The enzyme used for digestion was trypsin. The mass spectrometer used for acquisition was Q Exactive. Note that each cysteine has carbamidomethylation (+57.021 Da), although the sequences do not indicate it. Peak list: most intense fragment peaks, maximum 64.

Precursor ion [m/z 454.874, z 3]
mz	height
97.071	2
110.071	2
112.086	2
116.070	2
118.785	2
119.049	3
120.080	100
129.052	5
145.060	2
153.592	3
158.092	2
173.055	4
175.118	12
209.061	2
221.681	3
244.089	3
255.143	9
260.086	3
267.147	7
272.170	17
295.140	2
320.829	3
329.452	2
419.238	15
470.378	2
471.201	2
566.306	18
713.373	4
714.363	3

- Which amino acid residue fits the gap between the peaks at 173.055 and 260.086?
  Measured gap 87.031 versus residue mass 87.032: a match to serine (S).

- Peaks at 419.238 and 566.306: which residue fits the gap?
  Gap 147.068: phenylalanine (F), residue mass 147.068.

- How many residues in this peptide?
  Residue count: 12.

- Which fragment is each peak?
  120.080: immonium F | 566.306: y4 | 272.170: y2 | 419.238: y3 | 175.118: y1 | 255.143: y2-NH3 | 267.147: int. FF-CO | 173.055: b2 | 713.373: y5 | 260.086: b3 | 295.140: int. FF | 112.086: immonium R-NH3 | 145.060: a2 | 158.092: y1-NH3

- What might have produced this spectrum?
  1) DGSFDGAFFFPR (0.99)